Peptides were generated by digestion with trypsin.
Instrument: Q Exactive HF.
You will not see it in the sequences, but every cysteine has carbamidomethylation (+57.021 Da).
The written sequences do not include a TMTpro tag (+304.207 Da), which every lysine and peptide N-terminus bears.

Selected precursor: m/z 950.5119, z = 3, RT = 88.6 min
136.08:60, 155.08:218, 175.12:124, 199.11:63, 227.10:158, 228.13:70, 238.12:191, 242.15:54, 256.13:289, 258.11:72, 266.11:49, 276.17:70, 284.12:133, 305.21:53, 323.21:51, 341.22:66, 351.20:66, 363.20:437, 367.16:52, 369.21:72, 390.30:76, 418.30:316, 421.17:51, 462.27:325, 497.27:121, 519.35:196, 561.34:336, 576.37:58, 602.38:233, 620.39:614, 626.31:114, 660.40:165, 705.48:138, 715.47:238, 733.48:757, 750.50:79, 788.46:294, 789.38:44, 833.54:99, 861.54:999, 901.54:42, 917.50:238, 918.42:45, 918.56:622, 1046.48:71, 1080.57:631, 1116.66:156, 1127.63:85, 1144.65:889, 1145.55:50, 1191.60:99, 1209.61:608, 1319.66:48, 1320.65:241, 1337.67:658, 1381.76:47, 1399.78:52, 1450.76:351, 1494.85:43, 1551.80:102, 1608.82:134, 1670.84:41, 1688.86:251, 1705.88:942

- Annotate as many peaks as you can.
  175.12 is y1 +R, 276.17 is y2 +T, 363.20 is y3 +S, 462.27 is y4 +V, 561.34 is y5 +V, 660.40 is y6 +V, 788.46 is y7 +Q, 917.50 is y8 +E, 1080.57 is y9 +Y, 1209.61 is y10 +E, 1337.67 is y11 +Q, 1450.76 is y12 +L, 1551.80 is y13 +T, 1608.82 is y14 +G, 1705.88 is y15 +P, 418.30 is b1 +I, 519.35 is b2 +T, 620.39 is b3 +T, 733.48 is b4 +I, 861.54 is b5 +Q, 918.56 is b6 +G, 1144.65 is b8 +PE, 1399.78 is b11 +PGT, 1191.60 is y10-H2O, 1319.66 is y11-H2O, 1320.65 is y11-NH3, 1688.86 is y15-NH3, 602.38 is b3-H2O, 715.47 is b4-H2O, 901.54 is b6-NH3, 1127.63 is b8-NH3, 1381.76 is b11-H2O, 1494.85 is b12-H2O, 390.30 is a1, 705.48 is a4, 833.54 is a5, 1116.66 is a8, 155.08 is int(GP), 199.11 is int(PE-CO), 227.10 is int(PE), 228.13 is int(QV), 238.12 is int(PGT-H2O), 242.15 is int(IQ), 256.13 is int(PGT), 258.11 is int(QE), 266.11 is int(GPE-H2O), 284.12 is int(GPE), 369.21 is int(PGTL), 421.17 is int(QEY), 497.27 is int(PGTLQ), 626.31 is int(PGTLQE), 136.08 is immonium Y, 305.21 is tag ion

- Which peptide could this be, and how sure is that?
  1. ITTIQGPEPGTLQEYEQVVVSTR [firm]

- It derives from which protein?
  Ankyrin 1 (Ank1, A0A8I5ZJ94), residues 1770 to 1792.

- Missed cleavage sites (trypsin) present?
  No site was missed.